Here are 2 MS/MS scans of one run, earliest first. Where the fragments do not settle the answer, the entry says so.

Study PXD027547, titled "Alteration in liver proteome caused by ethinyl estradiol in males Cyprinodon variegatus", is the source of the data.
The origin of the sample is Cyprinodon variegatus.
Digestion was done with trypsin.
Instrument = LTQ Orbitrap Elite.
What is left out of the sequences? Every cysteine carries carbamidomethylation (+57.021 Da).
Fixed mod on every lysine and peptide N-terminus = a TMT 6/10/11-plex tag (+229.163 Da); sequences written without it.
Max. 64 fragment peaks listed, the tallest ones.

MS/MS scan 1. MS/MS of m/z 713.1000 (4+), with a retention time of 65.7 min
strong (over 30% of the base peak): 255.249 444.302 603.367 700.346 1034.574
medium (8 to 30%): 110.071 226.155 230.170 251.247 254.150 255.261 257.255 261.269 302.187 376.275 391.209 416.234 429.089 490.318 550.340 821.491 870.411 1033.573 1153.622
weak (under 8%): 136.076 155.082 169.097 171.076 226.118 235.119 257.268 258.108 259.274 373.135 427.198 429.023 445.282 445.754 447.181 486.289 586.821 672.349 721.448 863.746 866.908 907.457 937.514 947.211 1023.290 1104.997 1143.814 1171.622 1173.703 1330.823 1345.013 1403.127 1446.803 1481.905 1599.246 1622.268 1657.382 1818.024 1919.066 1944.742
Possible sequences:
  GEP[+15.9949]GNP[+15.9949]GPAGPTGPAGNP[+15.9949]GSDGQP[+15.9949]GGK (confidence 0.30)
Assigned peaks: 603.367 y4; 700.346 b5; 230.170 cleaved tag; 870.411 b7; 490.318 y3; 302.187 y4^2+; 376.275 y1; 416.234 b2; 672.349 a5

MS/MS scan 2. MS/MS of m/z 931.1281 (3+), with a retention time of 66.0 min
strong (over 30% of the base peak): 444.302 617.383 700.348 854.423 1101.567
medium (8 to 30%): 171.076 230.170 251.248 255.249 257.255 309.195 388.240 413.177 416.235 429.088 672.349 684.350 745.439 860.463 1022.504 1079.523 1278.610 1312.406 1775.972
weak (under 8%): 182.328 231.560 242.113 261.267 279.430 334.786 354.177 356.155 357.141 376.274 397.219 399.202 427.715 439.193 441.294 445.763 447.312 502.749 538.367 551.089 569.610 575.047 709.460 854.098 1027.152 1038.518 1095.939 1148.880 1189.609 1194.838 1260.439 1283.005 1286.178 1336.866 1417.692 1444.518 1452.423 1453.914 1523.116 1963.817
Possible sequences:
  GEP[+15.9949]GNPGPAGQAGPSGNP[+15.9949]GADGAP[+15.9949]GAK (confidence 0.25)
  GEPGNP[+15.9949]GPAGQAGPSGNP[+15.9949]GADGAP[+15.9949]GAK (confidence 0.15)
Too few site-determining ions to place the modification firmly.
Assigned peaks (best match): 617.383 y4; 700.348 b5; 1101.567 y10; 854.423 b7; 416.235 b2; 745.439 y6; 860.463 y7; 230.170 cleaved tag; 1022.504 b9; 1079.523 b10; 309.195 y4^2+; 171.076 internal P[+15.9949]G; 672.349 a5; 1278.610 b12; 388.240 a2; 357.141 internal P[+15.9949]GAD; 447.312 y2; 242.113 internal GPS; 354.177 internal PAGQ; 376.274 y1; 356.155 internal PSGN; 439.193 internal P[+15.9949]GNPG